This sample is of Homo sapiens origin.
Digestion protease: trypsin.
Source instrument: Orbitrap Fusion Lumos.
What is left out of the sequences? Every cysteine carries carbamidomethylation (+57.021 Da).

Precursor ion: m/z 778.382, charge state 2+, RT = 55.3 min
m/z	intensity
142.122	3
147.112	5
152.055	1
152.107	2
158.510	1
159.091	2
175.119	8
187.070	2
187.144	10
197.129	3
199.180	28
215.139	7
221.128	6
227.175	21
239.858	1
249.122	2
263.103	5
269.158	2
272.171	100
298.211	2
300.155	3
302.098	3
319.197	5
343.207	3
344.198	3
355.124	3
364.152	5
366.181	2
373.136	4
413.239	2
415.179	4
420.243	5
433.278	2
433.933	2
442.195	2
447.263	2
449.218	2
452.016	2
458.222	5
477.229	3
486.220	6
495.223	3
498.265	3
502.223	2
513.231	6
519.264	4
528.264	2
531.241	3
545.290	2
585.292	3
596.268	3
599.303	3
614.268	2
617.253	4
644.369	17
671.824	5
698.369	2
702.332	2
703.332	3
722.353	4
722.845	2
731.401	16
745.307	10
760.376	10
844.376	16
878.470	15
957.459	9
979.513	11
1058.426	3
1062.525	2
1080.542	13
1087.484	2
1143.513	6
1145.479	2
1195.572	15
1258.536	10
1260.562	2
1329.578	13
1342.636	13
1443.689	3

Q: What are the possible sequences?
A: ILAN(+0.98)GEIVQDDDPR (confidence 99%)

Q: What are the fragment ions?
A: y1 at 175.119, int. AN(+0.98) at 187.070, a2 at 199.180, b2 at 227.175, y2 at 272.171, b3 at 298.211, int. LAN(+0.98) at 300.155, int. N(+0.98)GE at 302.098, int. AN(+0.98)GE at 373.136, b4 at 413.239, int. N(+0.98)GEI at 415.179, y4 at 502.223, b6 at 599.303, y5 at 617.253, y6 at 745.307, y7 at 844.376, y8 at 957.459, y10 at 1143.513, y11 at 1258.536, y12 at 1329.578

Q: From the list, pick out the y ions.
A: y1, y2, y4, y5, y6, y7, y8, y10, y11 and y12.

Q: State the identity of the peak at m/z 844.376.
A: m/z 844.376 represents y7, namely the last 7 residues (VQDDDPR), charge 1+.

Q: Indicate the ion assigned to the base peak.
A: You are looking at y2 at m/z 272.171, which corresponds to the last 2 residues (PR), charge 1+.

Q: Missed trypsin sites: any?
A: None present.